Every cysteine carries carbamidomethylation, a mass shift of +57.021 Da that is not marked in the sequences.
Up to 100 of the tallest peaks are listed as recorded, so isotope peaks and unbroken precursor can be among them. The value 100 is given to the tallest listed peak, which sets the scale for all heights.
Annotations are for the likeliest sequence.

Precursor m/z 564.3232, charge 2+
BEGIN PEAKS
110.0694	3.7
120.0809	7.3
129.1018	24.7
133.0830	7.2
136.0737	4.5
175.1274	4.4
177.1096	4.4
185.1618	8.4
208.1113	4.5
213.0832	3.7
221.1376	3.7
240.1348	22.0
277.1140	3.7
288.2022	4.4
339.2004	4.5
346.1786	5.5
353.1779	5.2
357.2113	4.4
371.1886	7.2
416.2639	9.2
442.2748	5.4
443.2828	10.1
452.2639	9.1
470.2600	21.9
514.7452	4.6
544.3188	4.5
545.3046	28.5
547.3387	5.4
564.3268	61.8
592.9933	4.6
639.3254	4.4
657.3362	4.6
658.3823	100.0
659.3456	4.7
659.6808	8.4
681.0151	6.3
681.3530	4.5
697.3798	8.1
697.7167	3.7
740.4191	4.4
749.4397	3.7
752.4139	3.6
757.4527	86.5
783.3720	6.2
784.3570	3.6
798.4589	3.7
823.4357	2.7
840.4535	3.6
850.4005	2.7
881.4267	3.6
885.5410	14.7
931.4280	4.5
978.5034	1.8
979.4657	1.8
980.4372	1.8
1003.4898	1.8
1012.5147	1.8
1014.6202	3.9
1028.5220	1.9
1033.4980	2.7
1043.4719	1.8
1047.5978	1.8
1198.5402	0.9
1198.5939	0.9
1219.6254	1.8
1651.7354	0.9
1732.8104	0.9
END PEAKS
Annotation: 288.2022 y(2), 339.2004 int. EKV-H2O, 353.1779 b(3)-H2O, 357.2113 int. EKV, 371.1886 b(3), 416.2639 y(3), 443.2828 y(7)++, 470.2600 b(4), 545.3046 y(4), 564.3268 prec++, 658.3823 y(5), 740.4191 y(6)-NH3, 757.4527 y(6), 823.4357 b(7)-NH3, 840.4535 b(7), 885.5410 y(7)
Shortlist:
1. (ac)-AEKVLEQLR: 0.99
Monoisotopic mass: 1126.6346 Da | Share of listed intensity explained: 60% | Bonds covered: 6 of 8 | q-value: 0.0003 | Neutral mass: 1126.632 Da

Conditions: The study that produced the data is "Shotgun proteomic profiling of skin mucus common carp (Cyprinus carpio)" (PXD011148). The material is from Cyprinus carpio. The study examines how common carp skin mucus proteins change after exposure to the ciliate parasite Ichthyophthirius multifiliis. Fish were exposed by cohabitation with naturally infected gourami, and their skin mucus was sampled at 1 and 9 days post-exposure, alongside non-exposed controls (3 fish per group). Proteins were subjected to digestion with trypsin. Analysis was carried out on TripleTOF 5600.